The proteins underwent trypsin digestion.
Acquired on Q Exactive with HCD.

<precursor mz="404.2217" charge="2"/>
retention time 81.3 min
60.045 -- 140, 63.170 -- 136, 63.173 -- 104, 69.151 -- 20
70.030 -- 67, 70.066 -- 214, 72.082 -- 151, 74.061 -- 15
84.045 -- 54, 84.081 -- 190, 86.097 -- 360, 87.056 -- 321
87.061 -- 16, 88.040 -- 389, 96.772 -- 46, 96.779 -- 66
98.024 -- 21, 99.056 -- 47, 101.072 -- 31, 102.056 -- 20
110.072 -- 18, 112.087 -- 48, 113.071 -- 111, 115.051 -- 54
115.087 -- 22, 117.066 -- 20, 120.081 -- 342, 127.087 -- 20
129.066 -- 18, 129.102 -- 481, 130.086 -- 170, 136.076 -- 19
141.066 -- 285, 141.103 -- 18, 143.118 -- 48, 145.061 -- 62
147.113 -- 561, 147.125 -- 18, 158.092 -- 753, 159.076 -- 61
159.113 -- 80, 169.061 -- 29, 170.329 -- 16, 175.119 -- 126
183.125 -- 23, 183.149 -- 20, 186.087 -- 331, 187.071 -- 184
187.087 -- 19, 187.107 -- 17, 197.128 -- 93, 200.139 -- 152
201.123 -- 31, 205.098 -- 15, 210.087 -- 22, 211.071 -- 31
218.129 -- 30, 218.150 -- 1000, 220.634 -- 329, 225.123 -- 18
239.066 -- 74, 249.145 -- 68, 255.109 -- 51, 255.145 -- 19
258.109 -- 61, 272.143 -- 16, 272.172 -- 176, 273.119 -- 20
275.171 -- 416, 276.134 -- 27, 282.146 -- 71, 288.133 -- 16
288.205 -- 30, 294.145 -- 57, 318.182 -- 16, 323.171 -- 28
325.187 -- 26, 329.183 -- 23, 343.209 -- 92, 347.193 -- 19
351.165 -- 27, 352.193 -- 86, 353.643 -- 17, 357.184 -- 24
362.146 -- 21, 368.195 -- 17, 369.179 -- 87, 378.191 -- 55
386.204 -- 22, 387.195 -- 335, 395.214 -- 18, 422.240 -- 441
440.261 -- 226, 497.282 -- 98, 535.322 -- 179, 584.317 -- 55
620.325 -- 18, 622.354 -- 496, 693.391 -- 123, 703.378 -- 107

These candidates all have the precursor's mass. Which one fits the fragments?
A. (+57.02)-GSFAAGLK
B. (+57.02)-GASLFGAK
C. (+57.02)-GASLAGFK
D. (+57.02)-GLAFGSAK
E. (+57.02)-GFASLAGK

Choose B, (+57.02)-GASLFGAK.

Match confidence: probable, 85%
Fragment assignments: immonium S at 60.045, immonium K-NH3 at 84.081, immonium L/I at 86.097, a1 at 87.056, internal GA-CO at 101.072, b1 at 115.051, immonium F at 120.081, internal GA at 129.066, y1-H2O at 129.102, y1-NH3 at 130.086, internal AS-H2O at 141.066, y1 at 147.113, a2 at 158.092, internal AS at 159.076, b2 at 186.087, y2-H2O at 200.139, y2-NH3 at 201.123, internal FG at 205.098, y2 at 218.150, b3-H2O at 255.109, b3 at 273.119, y3 at 275.171, internal FGA at 276.134, internal LFG at 318.182, b4-H2O at 368.195, b4 at 386.204, p-H2O++ at 395.214, y4 at 422.240, y5 at 535.322, y6 at 622.354, y7 at 693.391